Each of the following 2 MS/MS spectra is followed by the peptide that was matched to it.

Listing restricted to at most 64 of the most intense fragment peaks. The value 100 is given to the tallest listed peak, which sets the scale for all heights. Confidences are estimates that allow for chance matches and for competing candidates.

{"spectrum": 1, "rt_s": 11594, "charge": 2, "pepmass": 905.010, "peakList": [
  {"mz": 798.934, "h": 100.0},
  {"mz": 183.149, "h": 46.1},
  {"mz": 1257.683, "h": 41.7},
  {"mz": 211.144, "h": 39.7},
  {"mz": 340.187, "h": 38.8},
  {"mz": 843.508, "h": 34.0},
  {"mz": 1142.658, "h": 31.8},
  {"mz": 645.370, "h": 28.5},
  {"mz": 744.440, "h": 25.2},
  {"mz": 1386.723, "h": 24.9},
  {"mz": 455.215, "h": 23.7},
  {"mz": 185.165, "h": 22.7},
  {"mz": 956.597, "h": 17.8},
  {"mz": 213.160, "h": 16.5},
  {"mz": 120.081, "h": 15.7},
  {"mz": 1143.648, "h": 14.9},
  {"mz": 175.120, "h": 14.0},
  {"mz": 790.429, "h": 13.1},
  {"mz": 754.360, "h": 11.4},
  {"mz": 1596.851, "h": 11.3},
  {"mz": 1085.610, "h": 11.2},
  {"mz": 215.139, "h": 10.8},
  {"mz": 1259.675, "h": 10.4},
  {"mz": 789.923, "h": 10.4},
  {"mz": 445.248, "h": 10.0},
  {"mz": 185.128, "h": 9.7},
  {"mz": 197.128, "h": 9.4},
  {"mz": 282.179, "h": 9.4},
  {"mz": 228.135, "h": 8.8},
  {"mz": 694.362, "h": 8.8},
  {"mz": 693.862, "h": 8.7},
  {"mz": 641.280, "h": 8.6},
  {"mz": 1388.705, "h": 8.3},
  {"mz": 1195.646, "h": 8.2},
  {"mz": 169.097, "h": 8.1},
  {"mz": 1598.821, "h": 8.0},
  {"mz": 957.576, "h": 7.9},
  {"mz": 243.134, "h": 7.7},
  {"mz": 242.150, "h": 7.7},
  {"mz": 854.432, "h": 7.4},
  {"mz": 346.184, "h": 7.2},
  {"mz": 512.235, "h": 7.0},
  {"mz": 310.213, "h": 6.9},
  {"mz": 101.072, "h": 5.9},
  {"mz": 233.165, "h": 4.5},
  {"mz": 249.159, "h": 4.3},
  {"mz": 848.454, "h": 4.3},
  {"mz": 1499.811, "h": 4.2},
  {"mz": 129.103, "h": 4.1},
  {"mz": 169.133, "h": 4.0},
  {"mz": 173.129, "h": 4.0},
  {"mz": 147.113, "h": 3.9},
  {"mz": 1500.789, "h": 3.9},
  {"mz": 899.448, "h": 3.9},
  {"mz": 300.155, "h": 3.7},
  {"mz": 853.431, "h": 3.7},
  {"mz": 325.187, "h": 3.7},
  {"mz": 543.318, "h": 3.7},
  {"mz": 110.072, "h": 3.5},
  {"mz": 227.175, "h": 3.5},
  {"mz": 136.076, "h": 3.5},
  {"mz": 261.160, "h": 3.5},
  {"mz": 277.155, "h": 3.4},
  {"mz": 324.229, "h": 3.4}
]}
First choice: IVPLEN[Deamidated]GEIVVSLVNGR, 0.99
Protein match: Laminin subunit alpha-5 (LAMA5, O15230)
Peak labels:
  175.120 y1 +R
  346.184 y3 +NG
  445.248 y4 +V
  645.370 y6 +SL
  744.440 y7 +V
  843.508 y8 +V
  956.597 y9 +I
  543.318 y10^2 +E
  1142.658 y11 +G
  1257.683 y12 +N[Deamidated]
  1386.723 y13 +E
  693.862 y13^2
  1499.811 y14 +L
  1596.851 y15 +P
  798.934 y15^2
  848.454 y16^2 +V
  213.160 b2 +IV
  310.213 b3 +P
  853.431 b8
  789.923 y15-H2O^2
  790.429 y15-NH3^2
  185.165 a2
  169.133 VP-CO internal
  183.149 PL-CO internal
  197.128 VP internal
  211.144 PL internal
  215.139 LE-CO internal
  243.134 LE internal
  300.155 GEI internal
  340.187 PLE internal
  455.215 PLEN[Deamidated] internal
  512.235 PLEN[Deamidated]G internal
  641.280 PLEN[Deamidated]GE internal
  694.362 y13^2 M+1

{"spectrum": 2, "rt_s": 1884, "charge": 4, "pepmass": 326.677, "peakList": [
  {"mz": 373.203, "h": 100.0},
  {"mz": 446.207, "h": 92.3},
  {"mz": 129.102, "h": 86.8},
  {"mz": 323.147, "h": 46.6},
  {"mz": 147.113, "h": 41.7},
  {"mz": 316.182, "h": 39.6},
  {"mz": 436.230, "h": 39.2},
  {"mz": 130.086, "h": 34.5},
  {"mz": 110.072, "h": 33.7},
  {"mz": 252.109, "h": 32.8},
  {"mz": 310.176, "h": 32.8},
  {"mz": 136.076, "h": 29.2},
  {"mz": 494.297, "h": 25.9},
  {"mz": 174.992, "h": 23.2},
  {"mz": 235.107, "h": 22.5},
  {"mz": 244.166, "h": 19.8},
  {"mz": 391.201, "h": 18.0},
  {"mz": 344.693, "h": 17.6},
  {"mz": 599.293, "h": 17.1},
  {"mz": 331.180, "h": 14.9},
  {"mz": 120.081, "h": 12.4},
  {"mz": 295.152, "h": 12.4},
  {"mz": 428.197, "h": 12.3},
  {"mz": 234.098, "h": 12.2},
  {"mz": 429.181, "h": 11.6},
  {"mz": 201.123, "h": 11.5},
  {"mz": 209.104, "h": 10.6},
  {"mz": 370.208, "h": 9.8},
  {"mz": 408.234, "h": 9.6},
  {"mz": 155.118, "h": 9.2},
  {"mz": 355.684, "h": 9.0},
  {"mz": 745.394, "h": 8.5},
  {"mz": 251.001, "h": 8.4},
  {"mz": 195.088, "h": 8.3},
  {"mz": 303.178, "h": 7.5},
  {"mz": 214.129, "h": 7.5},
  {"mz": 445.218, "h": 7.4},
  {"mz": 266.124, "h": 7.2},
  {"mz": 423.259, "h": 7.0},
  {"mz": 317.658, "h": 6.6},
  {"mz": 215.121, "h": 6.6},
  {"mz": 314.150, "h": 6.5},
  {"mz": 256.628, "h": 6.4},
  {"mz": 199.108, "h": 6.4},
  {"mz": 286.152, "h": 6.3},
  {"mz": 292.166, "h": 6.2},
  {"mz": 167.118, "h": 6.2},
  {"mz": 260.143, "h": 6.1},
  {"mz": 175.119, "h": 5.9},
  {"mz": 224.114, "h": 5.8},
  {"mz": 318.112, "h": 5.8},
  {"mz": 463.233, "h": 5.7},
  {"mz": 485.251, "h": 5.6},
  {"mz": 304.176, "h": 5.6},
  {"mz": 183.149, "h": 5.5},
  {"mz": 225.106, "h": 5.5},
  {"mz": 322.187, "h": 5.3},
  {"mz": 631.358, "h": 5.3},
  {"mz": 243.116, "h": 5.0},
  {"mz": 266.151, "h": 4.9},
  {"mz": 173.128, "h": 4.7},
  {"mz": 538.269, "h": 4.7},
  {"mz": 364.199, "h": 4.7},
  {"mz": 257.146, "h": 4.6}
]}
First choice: KMADIGGHAIYK, 0.99
Protein match: Polyphosphoinositide phosphatase (FIG4, Q92562)
Peak labels:
  147.113 y1 +K
  310.176 y2 +Y
  423.259 y3 +I
  494.297 y4 +A
  631.358 y5 +H
  316.182 y5^2
  344.693 y6^2 +G
  745.394 y7 +G
  373.203 y7^2
  260.143 b2 +KM
  331.180 b3 +A
  446.207 b4 +D
  129.102 y1-H2O
  130.086 y1-NH3
  292.166 y2-H2O
  243.116 b2-NH3
  314.150 b3-NH3
  428.197 b4-H2O
  429.181 b4-NH3
  195.088 GH internal
  209.104 HA internal
  252.109 GGH internal
  266.124 GHA internal
  318.112 MAD internal
  322.187 HAI internal
  323.147 GGHA internal
  485.251 HAIY internal
  110.072 immonium H
  136.076 immonium Y

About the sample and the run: The biological material was derived from Homo sapiens. Digestion: trypsin. Method used for fragmentation: HCD.